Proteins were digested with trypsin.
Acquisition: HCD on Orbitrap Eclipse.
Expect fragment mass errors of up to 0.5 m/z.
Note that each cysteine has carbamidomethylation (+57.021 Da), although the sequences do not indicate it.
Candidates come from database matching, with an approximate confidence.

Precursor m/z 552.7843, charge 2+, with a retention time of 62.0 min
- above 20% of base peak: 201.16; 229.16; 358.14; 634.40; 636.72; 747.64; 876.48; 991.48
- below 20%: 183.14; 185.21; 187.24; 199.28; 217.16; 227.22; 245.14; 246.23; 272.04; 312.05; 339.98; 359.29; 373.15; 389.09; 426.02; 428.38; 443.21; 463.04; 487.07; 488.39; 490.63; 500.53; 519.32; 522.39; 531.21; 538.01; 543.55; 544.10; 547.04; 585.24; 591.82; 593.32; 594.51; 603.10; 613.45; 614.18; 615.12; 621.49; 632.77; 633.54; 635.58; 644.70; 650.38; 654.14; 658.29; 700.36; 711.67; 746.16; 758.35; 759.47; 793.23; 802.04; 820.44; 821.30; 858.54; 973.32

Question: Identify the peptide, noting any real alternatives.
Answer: LDELDCLVK
Probability correct: 99%
Close rivals: none found

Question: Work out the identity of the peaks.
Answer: a2 (201.16) | b2 (229.16) | y2 (246.23) | b3 (358.14) | y3 (359.29) | y4 (519.32) | parent-H2O++ (544.10) | y5 (634.40) | y5 M+1 (635.58) | y6 (747.64) | y7-H2O (858.54) | y7 (876.48) | y8 (991.48)

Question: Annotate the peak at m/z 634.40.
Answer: m/z 634.40 is identified as y5, representing the last 5 residues (DCLVK), charge 1+.

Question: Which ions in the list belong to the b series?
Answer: b2 and b3.